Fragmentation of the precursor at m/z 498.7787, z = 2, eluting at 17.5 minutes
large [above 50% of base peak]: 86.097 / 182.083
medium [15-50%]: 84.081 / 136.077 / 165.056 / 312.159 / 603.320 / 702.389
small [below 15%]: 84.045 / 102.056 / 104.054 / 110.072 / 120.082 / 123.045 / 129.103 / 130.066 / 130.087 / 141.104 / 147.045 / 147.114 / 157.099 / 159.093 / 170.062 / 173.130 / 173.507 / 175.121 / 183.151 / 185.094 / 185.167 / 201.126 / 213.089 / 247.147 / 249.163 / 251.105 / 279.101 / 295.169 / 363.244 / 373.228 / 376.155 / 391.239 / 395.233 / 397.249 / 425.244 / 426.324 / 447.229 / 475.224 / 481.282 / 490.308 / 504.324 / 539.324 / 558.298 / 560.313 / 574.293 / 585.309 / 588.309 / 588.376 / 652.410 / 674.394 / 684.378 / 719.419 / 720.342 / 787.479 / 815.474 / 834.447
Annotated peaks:
mz,ion
182.083,y1 +Y
295.169,y2 +L
391.239,b3 +KVY
603.320,b5 +PD
702.389,b6 +V
815.474,b7 +L
588.309,y5-H2O
373.228,b3-H2O
585.309,b5-H2O
684.378,b6-H2O
363.244,a3
674.394,a6
787.479,a7
185.094,int(PD-CO)
213.089,int(PD)
312.159,int(PDV)
376.155,int(YPD)
425.244,int(PDVL)
475.224,int(VYPD)
84.081,imm K-NH3
86.097,imm L/I
136.077,imm Y
Peptide call: KVYPDVLY [0.95]
Modifications: none
Formula: C49H73N9O13
Calculated mass: 995.5328 Da
Mass error: +10.1 ppm
Intensity explained: 70%
Bond coverage: 4 of 7
Organism: Saccharomyces cerevisiae
Specificity: one end was not made by the enzyme
Order not shown by the fragments: K1-Y3, P4-D5

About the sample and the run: The sample comes from Saccharomyces cerevisiae. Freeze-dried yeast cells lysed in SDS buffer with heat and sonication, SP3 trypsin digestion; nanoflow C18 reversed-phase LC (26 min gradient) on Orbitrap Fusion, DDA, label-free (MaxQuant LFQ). Sample details: method: nano C18 LC, Orbitrap Fusion DDA, label-free. Cleaved with trypsin. Fragmented using HCD.